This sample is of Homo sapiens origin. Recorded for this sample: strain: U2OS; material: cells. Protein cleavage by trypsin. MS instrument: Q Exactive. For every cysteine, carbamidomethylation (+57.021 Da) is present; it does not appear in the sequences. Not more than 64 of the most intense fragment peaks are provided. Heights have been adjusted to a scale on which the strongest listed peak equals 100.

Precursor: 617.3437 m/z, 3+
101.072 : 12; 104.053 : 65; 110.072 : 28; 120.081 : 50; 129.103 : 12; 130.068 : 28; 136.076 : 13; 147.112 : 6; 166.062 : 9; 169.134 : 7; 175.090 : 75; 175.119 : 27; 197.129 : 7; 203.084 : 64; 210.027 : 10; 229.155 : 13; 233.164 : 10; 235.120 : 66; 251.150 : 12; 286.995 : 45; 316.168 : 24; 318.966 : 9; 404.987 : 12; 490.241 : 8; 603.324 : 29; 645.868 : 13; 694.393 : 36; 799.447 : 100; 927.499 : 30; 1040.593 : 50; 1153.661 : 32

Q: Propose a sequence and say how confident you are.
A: MALFPHLLQPVLWER - very high

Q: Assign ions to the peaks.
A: 799.45 y6, 175.09 a2, 235.12 PH internal, 104.05 M immonium, 203.08 b2, 1040.59 y8, 120.08 F immonium, 694.39 y11 2+, 1153.66 y9, 927.50 y7, 603.32 y4, 110.07 H immonium, 175.12 y1, 316.17 b3, 645.87 y10 2+, 101.07 Q immonium, 251.15 HL internal, 490.24 y3, 169.13 PV-CO internal, 197.13 PV internal

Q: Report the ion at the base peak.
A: Peak at m/z 799.447, assigned y6: the last 6 residues (PVLWER), charge 1+.